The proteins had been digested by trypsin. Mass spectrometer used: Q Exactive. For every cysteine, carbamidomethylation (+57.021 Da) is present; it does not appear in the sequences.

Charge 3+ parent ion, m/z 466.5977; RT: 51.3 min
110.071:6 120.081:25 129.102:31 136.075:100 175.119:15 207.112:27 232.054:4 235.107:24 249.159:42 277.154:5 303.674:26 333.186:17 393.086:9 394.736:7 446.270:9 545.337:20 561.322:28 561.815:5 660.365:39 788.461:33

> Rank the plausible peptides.
YLSFVKDVLASR (99%)

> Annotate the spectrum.
- y1, 175.12
- y3, 333.19
- y4, 446.27
- y5, 545.34
- y6, 660.37
- y7, 788.46
- y7^2+, 394.74
- y10^2+, 561.32
- b2, 277.15
- a2, 249.16
- internal SF-CO, 207.11
- internal SF, 235.11
- imm F, 120.08
- imm Y, 136.08

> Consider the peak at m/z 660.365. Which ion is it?
That's y6 at m/z 660.365, in other words the last 6 residues (DVLASR), charge 1+.

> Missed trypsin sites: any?
Missed sites: 1, after K6.